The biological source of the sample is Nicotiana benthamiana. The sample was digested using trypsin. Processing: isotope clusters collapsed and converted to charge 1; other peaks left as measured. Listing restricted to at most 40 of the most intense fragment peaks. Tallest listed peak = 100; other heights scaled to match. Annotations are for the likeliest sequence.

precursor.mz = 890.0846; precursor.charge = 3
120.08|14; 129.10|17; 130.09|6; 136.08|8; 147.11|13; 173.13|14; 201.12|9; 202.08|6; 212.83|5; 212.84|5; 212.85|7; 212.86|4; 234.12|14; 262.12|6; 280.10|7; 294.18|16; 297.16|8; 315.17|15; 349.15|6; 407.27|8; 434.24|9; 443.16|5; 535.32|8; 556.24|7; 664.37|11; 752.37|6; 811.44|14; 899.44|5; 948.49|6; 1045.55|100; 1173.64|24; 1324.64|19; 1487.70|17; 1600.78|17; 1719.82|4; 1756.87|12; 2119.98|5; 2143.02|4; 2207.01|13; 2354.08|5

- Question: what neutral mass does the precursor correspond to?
  2667.232 Da [(m/z − 1.00728) × 3].

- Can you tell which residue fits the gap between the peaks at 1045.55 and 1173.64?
  The step is 128.09; lysine (K) has residue mass 128.09 and matches it.

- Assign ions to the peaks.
  - 147.11: y1 +K
- 294.18: y2 +F
- 407.27: y3 +L
- 535.32: y4 +Q
- 664.37: y5 +E
- 811.44: y6 +F
- 948.49: y7 +H
- 1045.55: y8 +P
- 1173.64: y9 +K
- 1324.64: y10 +C[Trioxidation]
- 1487.70: y11 +Y
- 1600.78: y12 +L
- 1756.87: y14 +GV
- 2119.98: y17 +SM[Oxidation]E
- 2207.01: y18 +S
- 2354.08: y19 +F
- 201.12: b2 +LS
- 315.17: b3 +N
- 129.10: y1-H2O
- 130.09: y1-NH3
- 2143.02: y18-CH4SO
- 297.16: b3-H2O
- 173.13: a2
- 202.08: internal SN
- 234.12: internal NF-CO
- 262.12: internal NF
- 280.10: internal C[Trioxidation]K
- 349.15: internal SNF
- 443.16: internal YC[Trioxidation]K
- 556.24: internal LYC[Trioxidation]K
- 752.37: internal PHFEQL
- 120.08: imm F
- 136.08: imm Y

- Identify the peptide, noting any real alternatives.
  LSNFSSM[Oxidation]EGVLYC[Trioxidation]KPHFEQLFK
Conf.: 90%
Not ruled out: -

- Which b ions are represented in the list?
  b2 and b3.

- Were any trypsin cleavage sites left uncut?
  No missed cleavages.